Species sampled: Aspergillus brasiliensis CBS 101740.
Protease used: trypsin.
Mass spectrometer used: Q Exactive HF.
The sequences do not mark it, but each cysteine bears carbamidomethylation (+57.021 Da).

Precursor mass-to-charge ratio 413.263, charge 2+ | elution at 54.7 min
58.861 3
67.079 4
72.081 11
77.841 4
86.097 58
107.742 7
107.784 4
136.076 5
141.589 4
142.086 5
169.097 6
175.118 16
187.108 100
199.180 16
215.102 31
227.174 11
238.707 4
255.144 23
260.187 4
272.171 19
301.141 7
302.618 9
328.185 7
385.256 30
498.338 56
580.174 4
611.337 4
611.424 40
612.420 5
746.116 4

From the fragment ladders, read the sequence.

The precursor appears at m/z 413.263 with charge 2+; its neutral mass is 824.511 Da.

The y series is read from the C-terminus and starts from water plus a proton (19.018):
y1 175.118: +156.100 = R
y2 272.171: +97.053 = P
y3 385.256: +113.085 = L/I
y4 498.338: +113.082 = L/I
y5 611.424: +113.086 = L/I
From the last y ion up to MH+: 214.09 = a gap, perhaps D + V

b ladder as read from the N-terminus, with a proton (1.007) as the base:
b2 215.102: +214.095 = a gap, perhaps D + V
b3 328.185: +113.083 = L/I

Reading, N- to C-terminus: <214.095>LLLPR (unresolved stretches are given as masses). L stands for leucine or isoleucine, which have the same mass.

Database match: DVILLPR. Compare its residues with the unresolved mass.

214.095: DV, 214.095 by calculation
The whole peptide comes to 824.512 Da, against 824.511 measured.

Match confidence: very high, 99%
Annotation:
| m/z | ion |
|---|---|
| 175.12 | y1 |
| 272.17 | y2 |
| 385.26 | y3 |
| 498.34 | y4 |
| 611.42 | y5 |
| 215.10 | b2 |
| 328.19 | b3 |
| 255.14 | y2-NH3 |
| 187.11 | a2 |
| 199.18 | int. IL-CO |
| 227.17 | int. IL |
| 72.08 | immonium V |
| 86.10 | immonium L/I |